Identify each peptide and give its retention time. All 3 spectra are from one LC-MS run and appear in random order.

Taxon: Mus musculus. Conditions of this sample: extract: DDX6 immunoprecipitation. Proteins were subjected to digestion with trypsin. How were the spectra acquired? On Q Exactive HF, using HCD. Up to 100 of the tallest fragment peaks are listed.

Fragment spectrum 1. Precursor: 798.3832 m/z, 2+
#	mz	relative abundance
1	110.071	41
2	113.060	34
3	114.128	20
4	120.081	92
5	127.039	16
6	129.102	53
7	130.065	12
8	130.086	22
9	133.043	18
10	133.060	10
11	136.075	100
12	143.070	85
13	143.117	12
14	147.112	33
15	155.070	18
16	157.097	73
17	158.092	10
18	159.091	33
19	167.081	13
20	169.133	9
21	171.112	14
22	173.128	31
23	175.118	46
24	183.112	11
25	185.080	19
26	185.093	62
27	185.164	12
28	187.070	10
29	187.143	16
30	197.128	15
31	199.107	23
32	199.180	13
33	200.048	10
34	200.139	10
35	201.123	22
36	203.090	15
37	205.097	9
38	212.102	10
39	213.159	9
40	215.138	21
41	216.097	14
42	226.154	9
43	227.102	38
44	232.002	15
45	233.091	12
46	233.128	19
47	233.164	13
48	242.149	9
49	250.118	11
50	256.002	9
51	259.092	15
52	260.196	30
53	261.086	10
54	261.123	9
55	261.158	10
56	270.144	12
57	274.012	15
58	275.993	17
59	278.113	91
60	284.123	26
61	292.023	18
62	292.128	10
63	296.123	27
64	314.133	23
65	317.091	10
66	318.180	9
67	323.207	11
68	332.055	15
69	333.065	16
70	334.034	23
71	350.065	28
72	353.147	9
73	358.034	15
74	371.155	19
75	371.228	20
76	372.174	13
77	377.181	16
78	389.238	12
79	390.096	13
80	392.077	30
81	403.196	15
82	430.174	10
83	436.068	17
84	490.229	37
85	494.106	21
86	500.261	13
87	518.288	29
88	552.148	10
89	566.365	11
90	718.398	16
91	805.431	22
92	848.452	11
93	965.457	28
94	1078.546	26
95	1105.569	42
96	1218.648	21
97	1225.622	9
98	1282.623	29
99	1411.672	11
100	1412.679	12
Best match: SPEGFLC(+57.02)SSIEELK
Posterior probability: 99%
Explained peaks: y1 +K (147.11); y2 +L (260.20); y3 +E (389.24); y4 +E (518.29); y6 +SI (718.40); y7 +S (805.43); y8 +C(+57.02) (965.46); y9 +L (1078.55); y10 +F (1225.62); y11 +G (1282.62); y12 +E (1411.67); b2 +SP (185.09); b3 +E (314.13); b4 +G (371.16); y1-H2O (129.10); y1-NH3 (130.09); y3-H2O (371.23); b2-H2O (167.08); b3-H2O (296.12); b4-H2O (353.15); a2 (157.10); internal PEG (284.12); internal GFL (318.18); internal IEE (372.17); Imm-F (120.08); Imm-C(cam) (133.04); y12 iso1 (1412.68)
Elution time: 78.4 minutes

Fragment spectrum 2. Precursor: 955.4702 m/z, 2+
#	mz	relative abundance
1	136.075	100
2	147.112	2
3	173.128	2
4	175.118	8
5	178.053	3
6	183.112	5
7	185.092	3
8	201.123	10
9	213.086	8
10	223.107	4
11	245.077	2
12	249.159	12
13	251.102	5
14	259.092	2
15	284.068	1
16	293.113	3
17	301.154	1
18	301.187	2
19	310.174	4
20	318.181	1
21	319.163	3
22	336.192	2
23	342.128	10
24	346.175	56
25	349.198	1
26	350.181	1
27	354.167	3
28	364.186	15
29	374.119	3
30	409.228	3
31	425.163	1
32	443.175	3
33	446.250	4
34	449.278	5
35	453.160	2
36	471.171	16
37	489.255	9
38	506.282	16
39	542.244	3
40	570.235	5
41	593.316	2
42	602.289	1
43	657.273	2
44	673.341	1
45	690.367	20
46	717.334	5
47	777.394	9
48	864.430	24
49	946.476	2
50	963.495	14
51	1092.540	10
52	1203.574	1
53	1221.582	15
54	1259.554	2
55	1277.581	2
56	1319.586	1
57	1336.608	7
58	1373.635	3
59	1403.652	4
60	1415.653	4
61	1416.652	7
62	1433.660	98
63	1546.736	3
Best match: ISYIPDEEVSSPSPPHR
Posterior probability: 99%
Explained peaks: y1 +R (175.12); y3 +PH (409.23); y4 +P (506.28); y5 +S (593.32); y6 +P (690.37); y7 +S (777.39); y8 +S (864.43); y9 +V (963.50); y10 +E (1092.54); y11 +E (1221.58); y12 +D (1336.61); y13 +P (1433.66); y13 2+ (717.33); y14 +I (1546.74); b2 +IS (201.12); b3 +Y (364.19); y4-NH3 (489.26); y6-NH3 (673.34); y11-H2O (1203.57); y11-H2O 2+ (602.29); y12-NH3 (1319.59); y13-H2O (1415.65); b2-H2O (183.11); b3-H2O (346.18); a2 (173.13); a3 (336.19); internal SP (185.09); internal PD (213.09); internal SY-CO (223.11); internal DE (245.08); internal SY (251.10); internal EE (259.09); internal PDE (342.13); internal DEE (374.12); internal PDEE (471.17); internal PDEEV (570.24); internal PDEEVS (657.27); Imm-Y (136.08)
Elution time: 43.3 minutes

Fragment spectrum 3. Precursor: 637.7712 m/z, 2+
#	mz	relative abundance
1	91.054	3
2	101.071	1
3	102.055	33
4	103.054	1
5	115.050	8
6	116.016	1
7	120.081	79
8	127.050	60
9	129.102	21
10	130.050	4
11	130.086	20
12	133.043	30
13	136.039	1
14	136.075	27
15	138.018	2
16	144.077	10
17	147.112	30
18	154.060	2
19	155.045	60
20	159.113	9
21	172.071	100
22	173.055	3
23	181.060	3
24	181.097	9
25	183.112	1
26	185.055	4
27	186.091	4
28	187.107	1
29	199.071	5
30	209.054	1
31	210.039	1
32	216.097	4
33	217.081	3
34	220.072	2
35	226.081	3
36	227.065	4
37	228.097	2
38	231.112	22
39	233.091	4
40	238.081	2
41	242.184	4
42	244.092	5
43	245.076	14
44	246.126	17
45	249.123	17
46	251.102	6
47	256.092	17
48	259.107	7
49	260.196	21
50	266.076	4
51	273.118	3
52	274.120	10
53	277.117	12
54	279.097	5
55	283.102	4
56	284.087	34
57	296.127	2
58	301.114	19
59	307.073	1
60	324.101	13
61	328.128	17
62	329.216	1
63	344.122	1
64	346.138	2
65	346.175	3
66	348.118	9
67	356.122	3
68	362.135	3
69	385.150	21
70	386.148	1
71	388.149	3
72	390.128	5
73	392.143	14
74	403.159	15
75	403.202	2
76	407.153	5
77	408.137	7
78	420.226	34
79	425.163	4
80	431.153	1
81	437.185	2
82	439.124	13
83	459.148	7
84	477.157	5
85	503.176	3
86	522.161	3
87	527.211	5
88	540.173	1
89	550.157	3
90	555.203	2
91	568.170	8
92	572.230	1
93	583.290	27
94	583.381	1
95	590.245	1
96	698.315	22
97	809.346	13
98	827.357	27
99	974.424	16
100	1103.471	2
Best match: GNEFEDYC(+57.02)LK
Posterior probability: 99%
Explained peaks: y1 +K (147.11); y2 +L (260.20); y3 +C(+57.02) (420.23); y4 +Y (583.29); y5 +D (698.32); y6 +E (827.36); y7 +F (974.42); y8 +E (1103.47); b2 +GN (172.07); b3 +E (301.11); y1-H2O (129.10); y1-NH3 (130.09); y2-H2O (242.18); y3-NH3 (403.20); y6-H2O (809.35); b2-H2O (154.06); b2-NH3 (155.05); b3-H2O (283.10); b3-NH3 (284.09); b4-NH3 (431.15); a2 (144.08); a3 (273.12); internal NE-CO (216.10); internal ED-CO (217.08); internal NE-H2O (226.08); internal ED-H2O (227.07); internal NE (244.09); internal ED (245.08); internal C(+57.02)L-CO (246.13); internal EF-CO (249.12); internal DY-CO (251.10); internal EF-H2O (259.11); internal C(+57.02)L (274.12); internal EF (277.12); internal DY (279.10); internal YC(+57.02) (324.10); internal EDY-H2O (390.13); internal FED (392.14); internal EDY (408.14); internal YC(+57.02)L (437.19); internal DYC(+57.02) (439.12); internal FEDY (555.20); internal EDYC(+57.02) (568.17); Imm-E (102.06); Imm-F (120.08); Imm-C(cam) (133.04); Imm-Y (136.08)
Elution time: 38.5 minutes